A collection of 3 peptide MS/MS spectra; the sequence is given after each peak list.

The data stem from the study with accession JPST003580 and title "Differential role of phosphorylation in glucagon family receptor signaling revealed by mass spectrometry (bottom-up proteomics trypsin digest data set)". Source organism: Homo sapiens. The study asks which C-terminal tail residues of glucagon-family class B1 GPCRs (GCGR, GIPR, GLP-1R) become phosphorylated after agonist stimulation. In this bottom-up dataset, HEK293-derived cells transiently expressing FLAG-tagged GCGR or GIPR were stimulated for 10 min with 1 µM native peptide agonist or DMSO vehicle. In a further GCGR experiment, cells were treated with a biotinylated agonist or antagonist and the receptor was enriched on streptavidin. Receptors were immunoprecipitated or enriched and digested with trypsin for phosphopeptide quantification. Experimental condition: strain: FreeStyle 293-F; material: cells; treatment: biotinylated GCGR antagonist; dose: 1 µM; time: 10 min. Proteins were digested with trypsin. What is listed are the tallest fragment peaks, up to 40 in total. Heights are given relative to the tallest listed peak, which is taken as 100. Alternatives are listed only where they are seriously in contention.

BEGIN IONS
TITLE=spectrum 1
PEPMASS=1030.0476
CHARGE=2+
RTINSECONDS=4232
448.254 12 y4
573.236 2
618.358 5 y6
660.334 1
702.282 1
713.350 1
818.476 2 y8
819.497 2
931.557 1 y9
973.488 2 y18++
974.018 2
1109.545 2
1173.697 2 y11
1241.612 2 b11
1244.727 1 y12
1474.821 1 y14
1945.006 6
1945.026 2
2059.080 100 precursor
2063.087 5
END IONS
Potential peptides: {"IPC[Carbamidomethyl]DVTEAEIISLGLPFGK": "90%"}
Precursor mass error: +4.8 ppm
Explained intensity: 84%
Organism: Homo sapiens

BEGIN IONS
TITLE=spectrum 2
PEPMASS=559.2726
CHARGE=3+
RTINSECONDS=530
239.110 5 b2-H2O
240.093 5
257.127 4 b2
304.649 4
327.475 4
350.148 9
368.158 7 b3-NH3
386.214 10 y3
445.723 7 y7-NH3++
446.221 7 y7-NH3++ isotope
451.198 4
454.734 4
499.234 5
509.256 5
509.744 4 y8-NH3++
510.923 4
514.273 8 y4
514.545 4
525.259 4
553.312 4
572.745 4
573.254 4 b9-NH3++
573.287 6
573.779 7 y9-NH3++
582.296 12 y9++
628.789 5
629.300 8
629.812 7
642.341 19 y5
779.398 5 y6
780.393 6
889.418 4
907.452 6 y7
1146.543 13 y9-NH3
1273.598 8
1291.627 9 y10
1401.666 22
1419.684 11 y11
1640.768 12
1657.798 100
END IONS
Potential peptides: {"QQQQQQQHQQPNR": "99%"}
Precursor mass error: +1.5 ppm
Explained intensity: 37%
Organism: Homo sapiens

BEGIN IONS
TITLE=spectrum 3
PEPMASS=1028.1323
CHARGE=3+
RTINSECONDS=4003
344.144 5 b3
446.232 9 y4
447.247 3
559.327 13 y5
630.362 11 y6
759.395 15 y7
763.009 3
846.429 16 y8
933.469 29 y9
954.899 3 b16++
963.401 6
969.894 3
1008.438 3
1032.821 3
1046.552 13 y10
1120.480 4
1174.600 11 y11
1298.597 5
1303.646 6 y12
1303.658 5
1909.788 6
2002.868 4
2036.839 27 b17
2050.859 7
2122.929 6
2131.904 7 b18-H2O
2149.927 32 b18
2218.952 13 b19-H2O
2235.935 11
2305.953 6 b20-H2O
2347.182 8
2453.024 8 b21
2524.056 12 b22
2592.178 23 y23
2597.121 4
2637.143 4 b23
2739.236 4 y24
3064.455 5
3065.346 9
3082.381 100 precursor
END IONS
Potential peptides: {"VDEFPLC[Carbamidomethyl]GHMVSDEYEQLSSEALEAAR": "90%"}
Precursor mass error: +1.8 ppm
Explained intensity: 79%
Organism: Homo sapiens